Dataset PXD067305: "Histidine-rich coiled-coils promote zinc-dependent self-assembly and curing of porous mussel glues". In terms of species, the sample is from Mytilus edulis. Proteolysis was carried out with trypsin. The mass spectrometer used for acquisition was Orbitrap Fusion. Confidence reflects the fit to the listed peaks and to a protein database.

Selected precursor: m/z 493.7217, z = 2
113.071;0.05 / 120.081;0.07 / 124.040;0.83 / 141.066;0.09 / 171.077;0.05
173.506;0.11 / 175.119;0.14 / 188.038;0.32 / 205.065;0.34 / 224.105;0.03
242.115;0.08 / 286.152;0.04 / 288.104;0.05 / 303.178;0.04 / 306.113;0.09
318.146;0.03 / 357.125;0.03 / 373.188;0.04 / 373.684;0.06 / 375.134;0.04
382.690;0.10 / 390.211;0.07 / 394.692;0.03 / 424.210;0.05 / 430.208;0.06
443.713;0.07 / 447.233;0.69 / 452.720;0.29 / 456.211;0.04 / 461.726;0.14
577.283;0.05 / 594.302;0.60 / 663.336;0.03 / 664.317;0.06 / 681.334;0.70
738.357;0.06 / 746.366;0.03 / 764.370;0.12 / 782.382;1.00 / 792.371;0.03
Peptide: GM(+15.99)TSFGSQR [0.99]
Mass error: +0.1 ppm; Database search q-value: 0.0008
Peak identities:
113.071;0.05 (unassigned) / 120.081;0.07 (imm(F)) / 124.040;0.83 (unassigned) / 141.066;0.09 (b2-CH4SO+) / 171.077;0.05 (unassigned)
173.506;0.11 (unassigned) / 175.119;0.14 (y1+) / 188.038;0.32 (unassigned) / 205.065;0.34 (b2+) / 224.105;0.03 (unassigned)
242.115;0.08 (b3-CH4SO+) / 286.152;0.04 (y2-NH3+) / 288.104;0.05 (b3-H2O+) / 303.178;0.04 (y2+) / 306.113;0.09 (b3+)
318.146;0.03 (unassigned) / 357.125;0.03 (unassigned) / 373.188;0.04 (y3-NH3+) / 373.684;0.06 (unassigned) / 375.134;0.04 (b4-H2O+)
382.690;0.10 (y7-H2O++) / 390.211;0.07 (y3+) / 394.692;0.03 (unassigned) / 424.210;0.05 (unassigned) / 430.208;0.06 (y4-NH3+)
443.713;0.07 (unassigned) / 447.233;0.69 (y4+) / 452.720;0.29 (unassigned) / 456.211;0.04 (y8-H2O++) / 461.726;0.14 (parent-CH4SO++)
577.283;0.05 (unassigned) / 594.302;0.60 (y5+) / 663.336;0.03 (unassigned) / 664.317;0.06 (unassigned) / 681.334;0.70 (y6+)
738.357;0.06 (unassigned) / 746.366;0.03 (unassigned) / 764.370;0.12 (y7-H2O+) / 782.382;1.00 (y7+) / 792.371;0.03 (unassigned)